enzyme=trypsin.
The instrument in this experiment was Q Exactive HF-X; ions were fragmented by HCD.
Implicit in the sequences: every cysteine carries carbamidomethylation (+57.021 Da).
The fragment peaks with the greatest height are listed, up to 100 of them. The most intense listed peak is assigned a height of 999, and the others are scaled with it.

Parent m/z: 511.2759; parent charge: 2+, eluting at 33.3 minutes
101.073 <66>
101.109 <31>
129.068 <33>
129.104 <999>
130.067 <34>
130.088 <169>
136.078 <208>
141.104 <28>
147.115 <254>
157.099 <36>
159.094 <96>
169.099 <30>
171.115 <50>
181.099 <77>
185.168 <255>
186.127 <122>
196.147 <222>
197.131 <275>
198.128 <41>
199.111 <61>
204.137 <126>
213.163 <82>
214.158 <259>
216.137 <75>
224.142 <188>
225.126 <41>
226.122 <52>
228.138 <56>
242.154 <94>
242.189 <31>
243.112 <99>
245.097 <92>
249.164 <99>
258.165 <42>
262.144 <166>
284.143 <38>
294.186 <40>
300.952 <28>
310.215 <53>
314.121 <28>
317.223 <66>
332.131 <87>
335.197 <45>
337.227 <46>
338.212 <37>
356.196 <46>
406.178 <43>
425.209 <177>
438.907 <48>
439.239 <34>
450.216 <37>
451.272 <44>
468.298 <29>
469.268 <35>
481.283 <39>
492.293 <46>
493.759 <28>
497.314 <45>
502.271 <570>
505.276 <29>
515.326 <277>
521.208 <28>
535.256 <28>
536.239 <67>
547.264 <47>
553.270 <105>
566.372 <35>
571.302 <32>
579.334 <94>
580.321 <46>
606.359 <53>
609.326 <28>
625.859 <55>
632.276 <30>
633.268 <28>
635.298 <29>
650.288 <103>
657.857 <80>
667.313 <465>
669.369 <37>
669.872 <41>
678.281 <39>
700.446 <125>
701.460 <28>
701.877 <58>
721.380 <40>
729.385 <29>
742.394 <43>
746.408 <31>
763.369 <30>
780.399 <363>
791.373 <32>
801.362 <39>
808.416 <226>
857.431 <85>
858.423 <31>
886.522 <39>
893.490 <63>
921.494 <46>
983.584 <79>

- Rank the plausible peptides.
  QLINQYDK (prob. 0.99)

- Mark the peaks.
  y1 147.115, y2 262.144, y3 425.209, y4 553.270, y5 667.313, y6 780.399, y7 893.490, b2 242.154, y1-H2O 129.104, y1-NH3 130.088, y4-H2O 535.256, y4-NH3 536.239, y5-NH3 650.288, y6-NH3 763.369, b2-H2O 224.142, b2-NH3 225.126, b3-H2O 337.227, b3-NH3 338.212, b4-H2O 451.272, b5-H2O 579.334, b5-NH3 580.321, b6-H2O 742.394, b7-H2O 857.431, a1 101.073, a2 214.158, p-H2O^2 502.271, internal IN 228.138, internal NQ 243.112, internal INQ 356.196, internal NQY 406.178, internal NQYD 521.208, imm K 101.109, imm Y 136.078
Likely interfering peptide: KSPM[Oxidation]SPWGKPTLGK/3 at m/z 510.62, with y2 204.137, b2 216.137, y3 317.223, y5 515.326, b5 547.264, y7 700.446, y8 886.522, y9 983.584